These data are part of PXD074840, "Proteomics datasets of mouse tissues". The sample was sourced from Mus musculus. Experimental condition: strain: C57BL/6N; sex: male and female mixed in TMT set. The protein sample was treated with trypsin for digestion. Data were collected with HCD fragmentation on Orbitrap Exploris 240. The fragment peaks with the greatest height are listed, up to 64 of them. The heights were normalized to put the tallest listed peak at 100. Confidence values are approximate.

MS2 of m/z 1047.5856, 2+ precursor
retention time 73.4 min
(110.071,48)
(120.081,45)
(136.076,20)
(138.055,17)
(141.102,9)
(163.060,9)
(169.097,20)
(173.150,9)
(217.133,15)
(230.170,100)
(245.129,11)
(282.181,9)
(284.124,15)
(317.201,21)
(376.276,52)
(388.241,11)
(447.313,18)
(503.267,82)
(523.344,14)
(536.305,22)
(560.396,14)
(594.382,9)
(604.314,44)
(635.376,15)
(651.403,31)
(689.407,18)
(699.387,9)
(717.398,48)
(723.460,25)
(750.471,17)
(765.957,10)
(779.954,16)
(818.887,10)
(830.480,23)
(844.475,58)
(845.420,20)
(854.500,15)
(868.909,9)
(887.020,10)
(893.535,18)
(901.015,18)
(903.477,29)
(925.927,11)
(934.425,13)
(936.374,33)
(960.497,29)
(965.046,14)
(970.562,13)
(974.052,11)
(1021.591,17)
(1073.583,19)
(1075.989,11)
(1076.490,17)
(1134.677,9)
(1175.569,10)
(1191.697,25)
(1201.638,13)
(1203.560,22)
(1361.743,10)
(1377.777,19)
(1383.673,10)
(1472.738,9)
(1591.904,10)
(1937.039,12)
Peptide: (+229.16)-SADTLWGIQK(+229.16)ELQF
Posterior probability: 0.99
Modified residues: a TMT 6/10/11-plex tag on the N-terminus and a TMT 6/10/11-plex tag on K10; Elemental formula: C91[13C]8H154N20[15N]2O27; Calculated mass: 2093.1563 Da; Mass error: +0.2 ppm; Share of listed intensity explained: 50%; Source protein: L-lactate dehydrogenase A chain (Ldha, P06151); Neutral mass: 2093.157 Da; Residues whose order the peaks leave open: none
Peak assignments: 893.54 (y5+), 1021.59 (y6+), 1134.68 (y7+), 1191.70 (y8+), 1377.78 (y9+), 1591.90 (y11+), 317.20 (b1+), 388.24 (b2+), 503.27 (b3+), 604.31 (b4+), 717.40 (b5+), 903.48 (b6+), 960.50 (b7+), 1073.58 (b8+), 1201.64 (b9+), 779.95 (b10++), 844.48 (b11++), 901.02 (b12++), 965.05 (b13++), 699.39 (b5-H2O+), 689.41 (a5+), 120.08 (imm F), 230.17 (cleaved tag)